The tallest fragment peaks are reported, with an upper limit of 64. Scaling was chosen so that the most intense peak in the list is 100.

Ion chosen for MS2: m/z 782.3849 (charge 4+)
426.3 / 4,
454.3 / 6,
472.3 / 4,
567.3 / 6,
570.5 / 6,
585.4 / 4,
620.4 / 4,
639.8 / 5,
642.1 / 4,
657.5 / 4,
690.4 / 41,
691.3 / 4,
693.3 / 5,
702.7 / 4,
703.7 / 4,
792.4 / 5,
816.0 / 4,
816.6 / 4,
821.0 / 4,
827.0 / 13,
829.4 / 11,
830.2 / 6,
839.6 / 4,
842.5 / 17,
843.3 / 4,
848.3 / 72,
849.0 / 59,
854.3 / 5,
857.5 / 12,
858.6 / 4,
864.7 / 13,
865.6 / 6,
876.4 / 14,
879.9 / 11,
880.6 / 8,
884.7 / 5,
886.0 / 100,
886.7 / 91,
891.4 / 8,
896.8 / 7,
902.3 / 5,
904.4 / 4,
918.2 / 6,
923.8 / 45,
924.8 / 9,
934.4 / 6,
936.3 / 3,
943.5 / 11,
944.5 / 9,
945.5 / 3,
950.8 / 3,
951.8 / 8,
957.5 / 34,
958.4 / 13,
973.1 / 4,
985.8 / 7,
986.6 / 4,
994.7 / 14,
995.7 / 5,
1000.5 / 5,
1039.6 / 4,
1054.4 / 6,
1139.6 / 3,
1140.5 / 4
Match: AGETILGM(ox)DLSHGGHLTHGSPVNFSGMLFK
Assignment confidence: 99%
Molecular formula: C137H212N38O42S2 | Theoretical neutral mass: 3125.5063 Da | Backbone bonds with an ion: 9 of 29 | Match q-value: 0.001 | Protein match: Serine hydroxymethyltransferase (glyA, Q6MLK1) | Measured neutral mass: 3125.510 Da
Annotation: 886.0 = y25(3+) | 886.7 = y16(2+) | 848.3 = y24(3+) | 923.8 = y26(3+) | 957.5 = y27(3+) | 876.4 = a9 | 994.7 = b20(2+) | 829.4 = y7 | 879.9 = y25-18(3+) | 943.5 = y8 | 567.3 = b6-18 | 830.2 = y7 isotope | 454.3 = b5-18 | 904.4 = b9 | 585.4 = b6 | 1139.6 = y10

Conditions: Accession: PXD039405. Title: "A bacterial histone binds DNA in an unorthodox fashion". Experimental condition: organism: Bdellovibrio bacteriovorus; material: cells; extract: sucrose gradient top fraction (soluble cytosolic proteins); method: LTQ Orbitrap Velos, CID, 120 min stepped gradient. The proteins underwent trypsin digestion. These are CID spectra. Expect fragment mass errors of up to 0.5 m/z.